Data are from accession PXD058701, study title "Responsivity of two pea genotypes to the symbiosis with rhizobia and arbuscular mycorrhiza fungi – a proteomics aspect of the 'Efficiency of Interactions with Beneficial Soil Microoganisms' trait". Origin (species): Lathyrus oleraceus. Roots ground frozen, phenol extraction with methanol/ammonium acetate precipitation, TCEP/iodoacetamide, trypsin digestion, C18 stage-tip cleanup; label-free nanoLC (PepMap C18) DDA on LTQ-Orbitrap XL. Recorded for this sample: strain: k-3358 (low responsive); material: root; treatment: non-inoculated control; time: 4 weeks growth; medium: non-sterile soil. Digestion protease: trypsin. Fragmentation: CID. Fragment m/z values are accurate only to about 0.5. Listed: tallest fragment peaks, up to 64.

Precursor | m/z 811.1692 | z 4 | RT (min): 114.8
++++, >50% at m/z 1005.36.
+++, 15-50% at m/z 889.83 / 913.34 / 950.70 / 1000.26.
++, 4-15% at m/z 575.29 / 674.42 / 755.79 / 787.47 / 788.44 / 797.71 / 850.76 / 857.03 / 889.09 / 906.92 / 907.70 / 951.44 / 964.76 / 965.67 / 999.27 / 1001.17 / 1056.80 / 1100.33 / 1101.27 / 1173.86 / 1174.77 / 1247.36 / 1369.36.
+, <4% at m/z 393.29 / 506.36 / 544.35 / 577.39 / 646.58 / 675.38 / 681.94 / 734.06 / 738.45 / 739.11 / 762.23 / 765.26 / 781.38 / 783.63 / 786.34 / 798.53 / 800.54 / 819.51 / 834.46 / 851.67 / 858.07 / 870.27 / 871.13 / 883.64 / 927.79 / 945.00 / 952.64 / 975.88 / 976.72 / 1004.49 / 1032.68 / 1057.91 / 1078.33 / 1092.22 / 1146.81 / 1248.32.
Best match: TKYLAGDFFSLADLSHLAFGHYLVNQTGR
Probability: 0.99
Modifications: none | Molecular formula: C150H221N39O42 | Calculated mass: 3240.6356 Da | Share of listed intensity explained: 30% | Backbone bonds with an ion: 15 of 28 | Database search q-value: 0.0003 | Observed mass: 3240.648 Da
Fragment matches:
y_5: 575.29
y_6: 674.42
y_7: 787.47
y_15++: 850.76
y_17++: 964.76
y_18++: 1000.26
y_19++: 1056.80
y_20++: 1100.33
y_21++: 1173.86
y_22++: 1247.36
b_3: 393.29
b_4: 506.36
b_5: 577.39
b_20++: 1078.33
b_21++: 1146.81
y_8 or y_26+++: 950.70
y_6 13C: 675.38
y_7 13C: 788.44